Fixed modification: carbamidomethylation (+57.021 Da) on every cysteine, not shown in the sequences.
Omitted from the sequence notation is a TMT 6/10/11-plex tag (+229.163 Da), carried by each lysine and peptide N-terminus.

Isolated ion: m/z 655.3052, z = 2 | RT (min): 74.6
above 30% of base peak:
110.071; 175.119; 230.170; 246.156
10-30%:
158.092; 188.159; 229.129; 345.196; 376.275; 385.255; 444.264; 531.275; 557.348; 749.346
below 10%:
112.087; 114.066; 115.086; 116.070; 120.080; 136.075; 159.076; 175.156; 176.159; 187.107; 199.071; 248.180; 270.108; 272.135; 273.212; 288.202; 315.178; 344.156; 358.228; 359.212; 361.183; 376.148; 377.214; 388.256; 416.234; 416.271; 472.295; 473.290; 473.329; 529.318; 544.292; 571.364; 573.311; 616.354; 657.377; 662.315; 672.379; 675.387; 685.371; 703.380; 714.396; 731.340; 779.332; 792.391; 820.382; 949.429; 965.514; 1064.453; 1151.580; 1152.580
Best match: WDMSAEN(deam)AR
P(correct): 0.98
Alternatives: nothing close
Mods: deamidation on N7; Molecular formula: C52[13C]4H85N14[15N]O19S; Calculated mass: 1308.5971 Da; Precursor error: -1.0 ppm; Bonds covered: 7 of 8; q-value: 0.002; Precursor neutral mass: 1308.596 Da
Assignments:
ion	m/z
R-NH3 immonium	112.087
y1-NH3	158.092
SA internal	159.076
y1	175.119
y2-NH3	229.129
intact tag	230.170
y2	246.156
y3-NH3	344.156
y3	361.183
a1	388.256
b2	531.275
b3	662.315
b4-H2O	731.340
b4	749.346
y7	779.332
a5	792.391
b5	820.382
b6	949.429
b7	1064.453

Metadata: organism=Homo sapiens. Sample conditions: strain: KKU-213; material: biliary tract cancer cells; extract: whole proteome. Proteolytic enzyme: trypsin. Source instrument: Q Exactive.